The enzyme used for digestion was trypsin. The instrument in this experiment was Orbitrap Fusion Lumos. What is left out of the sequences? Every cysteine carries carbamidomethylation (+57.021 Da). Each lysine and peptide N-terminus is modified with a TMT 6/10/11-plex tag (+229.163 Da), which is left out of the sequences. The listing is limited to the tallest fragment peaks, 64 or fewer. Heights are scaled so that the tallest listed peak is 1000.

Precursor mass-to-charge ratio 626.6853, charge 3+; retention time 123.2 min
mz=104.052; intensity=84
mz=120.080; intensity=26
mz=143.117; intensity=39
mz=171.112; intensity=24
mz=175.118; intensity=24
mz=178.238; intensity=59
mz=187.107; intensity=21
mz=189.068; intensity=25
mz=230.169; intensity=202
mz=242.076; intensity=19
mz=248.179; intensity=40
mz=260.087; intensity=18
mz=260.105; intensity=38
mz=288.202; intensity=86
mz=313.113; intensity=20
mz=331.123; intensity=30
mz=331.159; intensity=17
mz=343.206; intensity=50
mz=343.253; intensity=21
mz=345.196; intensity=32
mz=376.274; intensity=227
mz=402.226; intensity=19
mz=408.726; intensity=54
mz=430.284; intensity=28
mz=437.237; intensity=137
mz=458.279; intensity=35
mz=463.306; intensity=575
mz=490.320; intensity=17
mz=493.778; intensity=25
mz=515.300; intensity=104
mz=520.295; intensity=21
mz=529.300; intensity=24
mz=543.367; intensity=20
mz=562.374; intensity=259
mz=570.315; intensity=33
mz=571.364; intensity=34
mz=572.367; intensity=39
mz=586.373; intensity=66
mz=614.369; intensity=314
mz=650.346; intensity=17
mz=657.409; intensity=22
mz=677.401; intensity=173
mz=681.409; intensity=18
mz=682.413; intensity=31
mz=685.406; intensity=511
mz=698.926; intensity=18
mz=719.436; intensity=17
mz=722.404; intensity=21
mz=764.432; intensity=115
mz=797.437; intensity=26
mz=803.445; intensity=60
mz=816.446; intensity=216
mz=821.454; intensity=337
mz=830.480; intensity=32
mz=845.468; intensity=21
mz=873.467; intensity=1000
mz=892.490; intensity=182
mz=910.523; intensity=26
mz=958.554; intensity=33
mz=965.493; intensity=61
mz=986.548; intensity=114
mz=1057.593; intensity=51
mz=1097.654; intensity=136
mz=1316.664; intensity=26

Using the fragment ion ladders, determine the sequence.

A neutral mass of 1877.034 Da follows from the precursor at m/z 626.6853 with charge 3+.

Here is the y series, read from the C-terminus and starting from water plus a proton (19.018):
y1 376.274: +357.256 = K(+229.16)
y2 463.306: +87.032 = S
y3 562.374: +99.068 = V
y4 677.401: +115.027 = D
y5 764.432: +87.031 = S
y6 821.454: +57.022 = G
y7 892.490: +71.036 = A
Gap from the last y ion to MH+: 985.55 = residues not identified by this step

b series | from N-terminus | start H+ (1.007):
b1 345.196: +344.189 = D with the terminal +229.16
b2 458.279: +113.083 = L/I
b3 515.300: +57.021 = G
b4 614.369: +99.069 = V
b5 685.406: +71.037 = A
b6 816.446: +131.040 = M
b7 873.467: +57.021 = G
b8 986.548: +113.081 = L/I
b9 1057.593: +71.045 = A
b ion 1316.664: +259.071 = residues not identified by this step
From the end of the b ladder to the whole peptide (MH+, less water): 543.37 = residues not identified by this step

It matches DIGVAMGIAGSDVSK, which is 1877.033 Da by calculation. These steps cannot tell L from I.

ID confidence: 99%
Ion assignments:
b7: 873.467
y2: 463.306
b5: 685.406
y6: 821.454
b4: 614.369
y3: 562.374
y1: 376.274
b6: 816.446
intact tag: 230.169
y7: 892.490
y4: 677.401
y5: 764.432
b8: 986.548
b3: 515.300
imm. M: 104.052
a4: 586.373
y6-18: 803.445
b9: 1057.593
internal-IG-28: 143.117
internal-AMG: 260.105
b2: 458.279
a8: 958.554
b1: 345.196
internal-AGSD: 331.123
a2: 430.284
b12: 1316.664
internal-MG: 189.068
internal-IG: 171.112
a5: 657.409
a7: 845.468
internal-VS: 187.107
y6-18^2: 402.226
internal-GSD-18: 242.076
internal-GSD: 260.087